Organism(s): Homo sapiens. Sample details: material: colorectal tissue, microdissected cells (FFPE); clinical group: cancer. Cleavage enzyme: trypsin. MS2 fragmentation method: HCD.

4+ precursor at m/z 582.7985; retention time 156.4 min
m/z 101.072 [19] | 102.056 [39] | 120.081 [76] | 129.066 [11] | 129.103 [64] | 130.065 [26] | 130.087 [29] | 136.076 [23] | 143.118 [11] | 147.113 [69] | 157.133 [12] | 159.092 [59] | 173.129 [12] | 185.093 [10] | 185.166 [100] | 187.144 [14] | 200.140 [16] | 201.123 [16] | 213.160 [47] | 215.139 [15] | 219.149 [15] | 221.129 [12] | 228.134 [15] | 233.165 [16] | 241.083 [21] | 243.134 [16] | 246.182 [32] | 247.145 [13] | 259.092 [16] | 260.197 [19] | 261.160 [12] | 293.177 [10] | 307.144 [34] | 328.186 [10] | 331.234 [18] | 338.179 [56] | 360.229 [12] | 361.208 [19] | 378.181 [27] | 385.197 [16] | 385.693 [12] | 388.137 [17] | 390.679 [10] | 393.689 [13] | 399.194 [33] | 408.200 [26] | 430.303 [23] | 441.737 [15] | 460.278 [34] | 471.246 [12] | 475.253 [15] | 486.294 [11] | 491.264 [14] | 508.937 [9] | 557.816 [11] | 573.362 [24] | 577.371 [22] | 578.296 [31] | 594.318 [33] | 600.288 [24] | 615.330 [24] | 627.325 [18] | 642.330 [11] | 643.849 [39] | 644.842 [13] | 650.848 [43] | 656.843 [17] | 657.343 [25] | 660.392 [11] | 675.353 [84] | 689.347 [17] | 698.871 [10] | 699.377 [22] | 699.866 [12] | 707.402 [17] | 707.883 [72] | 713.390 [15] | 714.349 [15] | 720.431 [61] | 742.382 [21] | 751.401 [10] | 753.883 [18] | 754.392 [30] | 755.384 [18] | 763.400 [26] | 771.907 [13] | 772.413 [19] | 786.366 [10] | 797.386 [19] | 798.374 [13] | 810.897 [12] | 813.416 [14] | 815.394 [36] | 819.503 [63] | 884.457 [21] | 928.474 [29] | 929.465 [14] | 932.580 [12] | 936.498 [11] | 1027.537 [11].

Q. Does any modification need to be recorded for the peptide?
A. Yes. What should be reported: carbamidomethylation on C18.

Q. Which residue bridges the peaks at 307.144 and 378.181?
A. Subtraction gives 71.037, which matches the residue mass of alanine (A) (71.037).

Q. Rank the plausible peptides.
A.
#1 VIEEEWQQVDRQLPSLAC[+57.0215]K (99%)

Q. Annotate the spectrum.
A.
m/z 101.072: imm. Q
m/z 102.056: imm. E
m/z 129.103: y(1)-H2O
m/z 130.087: y(1)-NH3
m/z 147.113: y(1)
m/z 159.092: imm. W
m/z 185.166: a(2)
m/z 213.160: b(2)
m/z 307.144: y(2)
m/z 338.179: y(6) 2+
m/z 378.181: y(3)
m/z 388.137: EEE internal
m/z 471.246: b(4)
m/z 491.264: y(4)
m/z 578.296: y(5)
m/z 594.318: y(10) 2+
m/z 600.288: b(5)
m/z 643.849: y(11) 2+
m/z 657.343: y(6)-H2O
m/z 675.353: y(6)
m/z 698.871: y(12)-H2O 2+
m/z 707.883: y(12) 2+
m/z 763.400: y(13)-NH3 2+
m/z 771.907: y(13) 2+
m/z 772.413: y(13) 2+ iso1
m/z 786.366: b(6)
m/z 929.465: y(15) 2+

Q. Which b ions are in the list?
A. b2, b4, b5 and b6.

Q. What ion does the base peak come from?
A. m/z 185.166 = a(2); the first 2 residues (VI), charge 1+, minus CO.